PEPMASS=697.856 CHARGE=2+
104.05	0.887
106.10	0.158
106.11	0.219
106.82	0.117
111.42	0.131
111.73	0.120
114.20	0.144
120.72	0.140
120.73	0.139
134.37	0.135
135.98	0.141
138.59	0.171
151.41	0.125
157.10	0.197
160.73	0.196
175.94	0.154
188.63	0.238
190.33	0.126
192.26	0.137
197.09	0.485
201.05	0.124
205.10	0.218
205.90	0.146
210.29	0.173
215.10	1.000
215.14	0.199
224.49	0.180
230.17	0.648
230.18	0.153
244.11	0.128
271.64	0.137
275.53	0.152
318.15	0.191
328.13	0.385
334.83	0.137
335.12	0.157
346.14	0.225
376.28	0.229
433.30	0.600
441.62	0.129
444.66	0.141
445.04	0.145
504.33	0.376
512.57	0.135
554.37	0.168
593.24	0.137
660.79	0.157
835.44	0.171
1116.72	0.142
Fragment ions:
104.05  imm(M)
197.09  b_2-H2O+
215.10  b_2+
215.14  int. LT
230.17  whole tag
318.15  a_3+
328.13  b_3-H2O+
346.14  b_3+
376.28  y_1+
433.30  y_2+
504.33  y_3+
835.44  y_6+
First choice: [+42.0106]-ATMLTSDEAGK[+229.1629] (99%)
Mods: acetylation on the N-terminus and a TMT 6/10/11-plex tag on K11
Monoisotopic mass: 1393.6962 Da
Cleavages seen: 6 of 10
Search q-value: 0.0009
Protein match: Exportin-1 (emb, Q9TVM2)
Position in protein: 2-12
Organism: Drosophila melanogaster
Observed mass: 1393.697 Da

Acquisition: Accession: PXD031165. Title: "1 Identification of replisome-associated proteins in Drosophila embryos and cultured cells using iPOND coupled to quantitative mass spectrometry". The sample originates from Drosophila melanogaster. Proteins were cut into peptides with trypsin. Precursors were fragmented using HCD.